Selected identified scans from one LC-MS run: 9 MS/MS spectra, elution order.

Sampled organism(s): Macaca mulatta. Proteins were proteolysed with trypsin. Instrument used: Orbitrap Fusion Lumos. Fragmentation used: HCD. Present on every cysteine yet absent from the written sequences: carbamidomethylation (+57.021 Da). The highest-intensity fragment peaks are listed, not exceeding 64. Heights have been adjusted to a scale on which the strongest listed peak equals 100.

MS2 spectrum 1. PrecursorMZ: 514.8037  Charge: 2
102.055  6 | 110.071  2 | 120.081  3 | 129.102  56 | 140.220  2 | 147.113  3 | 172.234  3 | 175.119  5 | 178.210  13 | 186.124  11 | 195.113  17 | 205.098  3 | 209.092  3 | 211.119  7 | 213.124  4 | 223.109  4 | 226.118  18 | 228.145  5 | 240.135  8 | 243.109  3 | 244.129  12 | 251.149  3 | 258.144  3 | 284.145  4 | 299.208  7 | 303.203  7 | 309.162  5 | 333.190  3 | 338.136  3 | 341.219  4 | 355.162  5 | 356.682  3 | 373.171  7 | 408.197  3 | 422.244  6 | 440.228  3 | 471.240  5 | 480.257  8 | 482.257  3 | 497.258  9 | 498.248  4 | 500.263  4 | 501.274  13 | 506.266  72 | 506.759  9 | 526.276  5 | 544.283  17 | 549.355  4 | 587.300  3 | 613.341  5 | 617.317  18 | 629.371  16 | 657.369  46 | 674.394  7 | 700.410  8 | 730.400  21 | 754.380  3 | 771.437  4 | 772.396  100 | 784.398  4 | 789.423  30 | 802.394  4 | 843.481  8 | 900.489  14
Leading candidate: GKIIHFGTR
Confidence: probable, 90%
Intensity explained: 14%
What each peak is:
H immonium: 110.071
F immonium: 120.081
y1: 175.119
b2: 186.124
b3: 299.208
y5++: 309.162
y3: 333.190
y7++: 422.244
y4: 480.257
b5: 549.355
y5: 617.317
y6: 730.400
y7: 843.481

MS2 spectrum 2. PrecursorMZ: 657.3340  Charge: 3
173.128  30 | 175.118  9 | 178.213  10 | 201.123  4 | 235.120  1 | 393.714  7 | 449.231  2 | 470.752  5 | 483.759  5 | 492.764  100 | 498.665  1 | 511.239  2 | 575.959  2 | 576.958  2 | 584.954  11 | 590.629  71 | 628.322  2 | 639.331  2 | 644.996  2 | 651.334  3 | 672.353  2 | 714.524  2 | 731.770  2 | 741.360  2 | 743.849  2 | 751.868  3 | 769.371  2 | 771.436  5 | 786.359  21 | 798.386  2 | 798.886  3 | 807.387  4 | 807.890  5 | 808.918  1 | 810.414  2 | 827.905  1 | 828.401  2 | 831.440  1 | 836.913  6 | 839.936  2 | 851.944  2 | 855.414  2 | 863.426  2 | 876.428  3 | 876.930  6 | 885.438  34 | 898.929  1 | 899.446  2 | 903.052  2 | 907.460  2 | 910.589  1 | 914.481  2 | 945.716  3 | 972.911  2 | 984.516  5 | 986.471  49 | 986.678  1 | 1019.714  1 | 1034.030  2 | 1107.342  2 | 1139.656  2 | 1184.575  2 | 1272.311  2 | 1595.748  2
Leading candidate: SLPGICSRDPTPEQTRR
Confidence: probable, 90%
Intensity explained: 72%
What each peak is:
a2: 173.128
y1: 175.118
b2: 201.123
y6++: 393.714
y8-H2O++: 483.759
y8++: 492.764
y15+++: 590.629
y16+++: 628.322
p-H2O+++: 651.334
y14-H2O++: 827.905
y14-NH3++: 828.401
y14++: 836.913
y15-H2O++: 876.428
y15-NH3++: 876.930
y15++: 885.438
y8: 984.516
b9: 986.471
b11: 1184.575

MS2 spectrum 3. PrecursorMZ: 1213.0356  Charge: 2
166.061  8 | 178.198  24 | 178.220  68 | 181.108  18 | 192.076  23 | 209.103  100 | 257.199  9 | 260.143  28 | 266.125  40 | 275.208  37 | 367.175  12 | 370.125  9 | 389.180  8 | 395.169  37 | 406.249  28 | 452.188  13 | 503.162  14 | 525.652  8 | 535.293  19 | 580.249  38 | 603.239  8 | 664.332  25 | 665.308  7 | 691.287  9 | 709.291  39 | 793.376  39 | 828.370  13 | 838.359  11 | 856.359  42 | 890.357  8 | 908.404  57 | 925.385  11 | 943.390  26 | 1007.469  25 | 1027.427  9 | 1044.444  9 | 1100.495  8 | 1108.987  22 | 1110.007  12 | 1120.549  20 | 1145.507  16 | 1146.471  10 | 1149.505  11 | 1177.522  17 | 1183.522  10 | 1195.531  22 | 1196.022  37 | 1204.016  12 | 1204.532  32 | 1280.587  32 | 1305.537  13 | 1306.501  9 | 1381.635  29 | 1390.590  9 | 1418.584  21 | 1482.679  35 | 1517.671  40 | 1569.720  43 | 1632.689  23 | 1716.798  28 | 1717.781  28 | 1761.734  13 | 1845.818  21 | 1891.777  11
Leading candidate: AHGEGQEFSTTCLVDEEEMKK
Confidence: secure, 99%
Intensity explained: 76%
What each peak is:
a2: 181.108
b2: 209.103
y2-H2O: 257.199
internal-MK: 260.143
b3: 266.125
y2: 275.208
a4: 367.175
b4: 395.169
y3: 406.249
b5: 452.188
internal-DEEE: 503.162
y4: 535.293
b6: 580.249
y5: 664.332
b7-H2O: 691.287
b7: 709.291
y6: 793.376
a8: 828.370
b8-H2O: 838.359
b8: 856.359
y7: 908.404
b9-H2O: 925.385
b9: 943.390
y8: 1007.469
b10-NH3: 1027.427
b10: 1044.444
y19++: 1108.987
y9: 1120.549
y20++: 1177.522
p-H2O++: 1204.016
p-NH3++: 1204.532
y10: 1280.587
b12: 1305.537
y11: 1381.635
b13: 1418.584
y12: 1482.679
b14: 1517.671
y13: 1569.720
b15: 1632.689
y14: 1716.798
b16: 1761.734
y15: 1845.818

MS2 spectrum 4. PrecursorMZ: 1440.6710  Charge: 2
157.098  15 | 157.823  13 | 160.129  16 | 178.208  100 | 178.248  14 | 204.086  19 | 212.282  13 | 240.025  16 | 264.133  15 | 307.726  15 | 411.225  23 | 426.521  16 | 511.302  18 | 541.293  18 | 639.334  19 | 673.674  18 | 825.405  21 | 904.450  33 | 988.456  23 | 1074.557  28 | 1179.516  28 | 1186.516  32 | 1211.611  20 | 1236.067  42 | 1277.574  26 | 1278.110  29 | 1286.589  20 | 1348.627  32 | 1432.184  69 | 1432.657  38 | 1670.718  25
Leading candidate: SPPEISHGVVAHTSDSYQYGEEVTYK
Confidence: probable, 90%
Intensity explained: 31%
What each peak is:
a2: 157.098
b3-H2O: 264.133
y3: 411.225
y5: 639.334
y7: 825.405
b9: 904.450
y8: 988.456
b11: 1074.557
b12: 1211.611
b24-NH3++: 1277.574
y24++: 1348.627

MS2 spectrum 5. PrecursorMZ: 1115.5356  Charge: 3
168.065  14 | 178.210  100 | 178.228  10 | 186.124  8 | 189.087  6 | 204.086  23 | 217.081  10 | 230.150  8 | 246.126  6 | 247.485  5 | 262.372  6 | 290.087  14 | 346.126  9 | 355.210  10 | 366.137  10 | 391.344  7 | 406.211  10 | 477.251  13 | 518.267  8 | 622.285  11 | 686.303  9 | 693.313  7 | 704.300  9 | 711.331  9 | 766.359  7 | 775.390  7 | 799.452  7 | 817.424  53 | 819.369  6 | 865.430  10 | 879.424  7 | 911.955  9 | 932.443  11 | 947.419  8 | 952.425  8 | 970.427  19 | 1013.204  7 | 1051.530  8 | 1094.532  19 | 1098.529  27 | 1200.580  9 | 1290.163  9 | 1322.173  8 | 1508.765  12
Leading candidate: SEETKENEGFTVTAEGKGQGTLSVVTM[Oxidation]YHAK
Confidence: probable, 90%
Intensity explained: 15%
What each peak is:
a2: 189.087
b2: 217.081
b3: 346.126
y3: 355.210
y4: 518.267
b6-H2O: 686.303
b6: 704.300
y6: 766.359
y7: 865.430
y9: 1051.530

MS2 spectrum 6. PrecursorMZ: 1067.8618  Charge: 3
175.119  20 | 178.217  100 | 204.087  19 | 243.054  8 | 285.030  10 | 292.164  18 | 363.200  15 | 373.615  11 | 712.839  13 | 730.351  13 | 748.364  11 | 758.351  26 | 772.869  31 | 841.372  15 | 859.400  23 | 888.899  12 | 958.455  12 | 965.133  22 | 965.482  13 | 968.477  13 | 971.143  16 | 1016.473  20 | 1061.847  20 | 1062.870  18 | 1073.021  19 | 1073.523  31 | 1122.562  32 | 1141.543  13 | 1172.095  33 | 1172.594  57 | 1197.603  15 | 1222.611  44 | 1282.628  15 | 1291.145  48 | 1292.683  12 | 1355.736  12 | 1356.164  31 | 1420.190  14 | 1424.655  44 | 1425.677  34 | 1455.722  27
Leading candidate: YKAEEHTVVLTVTGEPCHFPFQYHRR
Confidence: probable, 90%
Intensity explained: 55%
What each peak is:
y1: 175.119
b2: 292.164
b3: 363.200
a6: 730.351
b6: 758.351
y11++: 772.869
b7-H2O: 841.372
b7: 859.400
b8: 958.455
y16++: 1016.473
p-H2O+++: 1061.847
y17++: 1073.021
y17++ iso1: 1073.523
y18++: 1122.562
y19++: 1172.095
y19++ iso1: 1172.594
y20++: 1222.611
y21-NH3++: 1282.628
y21++: 1291.145
y23++: 1420.190
y24++: 1455.722

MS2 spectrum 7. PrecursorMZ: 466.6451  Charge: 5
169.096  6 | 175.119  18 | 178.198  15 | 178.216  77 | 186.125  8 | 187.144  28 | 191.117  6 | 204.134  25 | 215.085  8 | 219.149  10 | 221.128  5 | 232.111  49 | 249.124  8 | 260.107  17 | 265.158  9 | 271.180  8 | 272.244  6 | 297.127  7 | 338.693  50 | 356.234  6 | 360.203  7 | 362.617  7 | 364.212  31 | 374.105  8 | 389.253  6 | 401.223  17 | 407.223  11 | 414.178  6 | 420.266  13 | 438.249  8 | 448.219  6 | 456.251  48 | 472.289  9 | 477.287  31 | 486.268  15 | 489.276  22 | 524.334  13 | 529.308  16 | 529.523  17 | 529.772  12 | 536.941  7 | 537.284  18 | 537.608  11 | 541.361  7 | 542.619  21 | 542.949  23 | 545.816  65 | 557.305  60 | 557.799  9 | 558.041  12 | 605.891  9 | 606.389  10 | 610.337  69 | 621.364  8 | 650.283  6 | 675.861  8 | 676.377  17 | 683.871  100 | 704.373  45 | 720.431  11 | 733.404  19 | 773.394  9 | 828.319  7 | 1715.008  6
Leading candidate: TIRDAFCVFEHNQGLPLRR
Confidence: secure, 99%
Intensity explained: 62%
What each peak is:
y1: 175.119
b3++: 186.125
a2: 187.144
internal-CV-CO: 232.111
internal-CV: 260.107
y4++: 271.180
y6++: 356.234
y9+++: 364.212
y10+++: 407.223
internal-FEH: 414.178
y7++: 420.266
y11+++: 456.251
y8++: 477.287
b4: 486.268
y12+++: 489.276
y4-NH3: 524.334
a5: 529.308
y4: 541.361
y13+++: 542.619
y13+++ iso1: 542.949
y9++: 545.816
b5: 557.305
y10++: 610.337
a6: 676.377
y11++: 683.871
b6: 704.373
y12++: 733.404

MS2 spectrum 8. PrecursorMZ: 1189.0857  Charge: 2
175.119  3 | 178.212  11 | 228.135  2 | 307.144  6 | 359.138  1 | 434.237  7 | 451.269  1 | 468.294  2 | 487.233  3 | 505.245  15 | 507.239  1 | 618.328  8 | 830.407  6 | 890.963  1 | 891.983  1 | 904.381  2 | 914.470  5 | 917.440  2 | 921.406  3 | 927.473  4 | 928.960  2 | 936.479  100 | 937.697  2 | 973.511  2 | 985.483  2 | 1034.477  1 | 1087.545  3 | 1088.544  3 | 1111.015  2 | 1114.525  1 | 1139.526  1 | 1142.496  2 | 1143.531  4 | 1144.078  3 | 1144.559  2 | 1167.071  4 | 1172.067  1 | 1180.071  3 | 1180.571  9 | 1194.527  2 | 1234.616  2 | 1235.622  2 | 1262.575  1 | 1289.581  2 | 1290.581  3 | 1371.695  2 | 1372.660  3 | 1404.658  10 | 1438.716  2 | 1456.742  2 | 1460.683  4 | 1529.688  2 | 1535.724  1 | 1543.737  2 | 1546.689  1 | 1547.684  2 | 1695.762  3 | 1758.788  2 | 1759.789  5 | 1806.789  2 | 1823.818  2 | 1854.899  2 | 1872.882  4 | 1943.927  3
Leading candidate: LNYDPTIRPICLPCTEGTTR
Confidence: probable, 90%
Intensity explained: 56%
What each peak is:
y1: 175.119
b2: 228.135
internal-PCT: 359.138
y4: 434.237
internal-PTIR: 468.294
y8-NH3: 904.381
y8: 921.406
y16-H2O++: 927.473
y16++: 936.479
b8: 973.511
y17-NH3++: 985.483
y9: 1034.477
p-H2O++: 1180.071
p-NH3++: 1180.571
y10: 1194.527
y11-H2O: 1289.581
y11-NH3: 1290.581
y12: 1404.658
b12: 1456.742
y13-NH3: 1543.737
y16-NH3: 1854.899
b16: 1943.927
Probable co-eluting peptide: VGPNSVQCYHFGLSPDLPTCK [z=2] - y2 307.144, y4 505.245, y5 618.328, y7 830.407, y8 917.440, y10 1087.545, b10 1142.496, y11 1234.616, b16 1758.788

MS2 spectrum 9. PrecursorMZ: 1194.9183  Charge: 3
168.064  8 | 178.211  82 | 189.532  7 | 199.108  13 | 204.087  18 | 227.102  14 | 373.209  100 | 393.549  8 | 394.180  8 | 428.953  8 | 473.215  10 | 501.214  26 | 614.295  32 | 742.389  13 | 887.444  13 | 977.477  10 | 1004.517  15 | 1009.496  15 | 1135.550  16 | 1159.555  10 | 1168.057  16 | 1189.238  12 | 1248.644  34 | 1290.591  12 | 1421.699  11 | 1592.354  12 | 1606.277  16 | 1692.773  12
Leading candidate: FTDHLKYVMLPVADQYNCIKHYEGSTVPEK
Confidence: probable, 90%
Intensity explained: 63%
What each peak is:
internal-PE-CO: 199.108
internal-PE: 227.102
y3: 373.209
internal-YVM: 394.180
a4: 473.215
b4: 501.214
b5: 614.295
b6: 742.389
b7-H2O: 887.444
b8: 1004.517
y9: 1009.496
b9: 1135.550
y20-NH3++: 1159.555
y20++: 1168.057
p-NH3+++: 1189.238
b10: 1248.644